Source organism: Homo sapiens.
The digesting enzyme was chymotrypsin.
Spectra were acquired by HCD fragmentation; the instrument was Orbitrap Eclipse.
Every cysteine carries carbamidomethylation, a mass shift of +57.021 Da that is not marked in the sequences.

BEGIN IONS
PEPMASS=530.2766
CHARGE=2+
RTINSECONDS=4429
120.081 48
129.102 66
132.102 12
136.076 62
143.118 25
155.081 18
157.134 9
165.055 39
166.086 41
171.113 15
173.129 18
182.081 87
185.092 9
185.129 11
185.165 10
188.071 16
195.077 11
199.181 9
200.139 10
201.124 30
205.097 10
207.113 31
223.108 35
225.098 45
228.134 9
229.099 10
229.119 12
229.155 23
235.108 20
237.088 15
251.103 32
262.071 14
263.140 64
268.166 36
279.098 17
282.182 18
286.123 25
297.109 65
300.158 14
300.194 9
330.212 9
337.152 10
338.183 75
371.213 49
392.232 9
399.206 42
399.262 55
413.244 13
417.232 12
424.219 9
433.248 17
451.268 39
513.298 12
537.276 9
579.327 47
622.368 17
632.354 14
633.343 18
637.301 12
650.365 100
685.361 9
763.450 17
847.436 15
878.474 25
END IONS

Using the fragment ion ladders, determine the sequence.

The precursor's neutral mass is 1058.539 Da, given m/z 530.2766 and charge 2+.

b-ion ladder, read starting at the N-terminus, from a single proton (1.007):
b2 225.098: +224.091 = a gap (could be H + S, in either order)
b3 338.183: +113.085 = L/I
b4 451.268: +113.085 = L/I
b5 579.327: +128.059 = Q
b6 650.365: +71.038 = A
b7 763.450: +113.085 = L/I
b8 878.474: +115.024 = D
Last b ion to whole peptide (MH+, less water): 163.06 = Y

These singly charged ions give only part of the sequence: [224.091 Da]LLQALDY. Read L as L or I.

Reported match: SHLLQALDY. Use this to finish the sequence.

224.091 Da is SH, whose residues add up to 224.091.
Its calculated mass is 1058.540 Da, and the precursor gives 1058.539.

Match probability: 99%
Peak assignments: 136.076: imm Y, 182.081: y(1), 225.098: b(2), 279.098: y(2)-H2O, 297.109: y(2), 300.158: internal ALD, 338.183: b(3), 451.268: b(4), 579.327: b(5), 622.368: a(6), 632.354: b(6)-H2O, 633.343: b(6)-NH3, 650.365: b(6), 763.450: b(7), 878.474: b(8)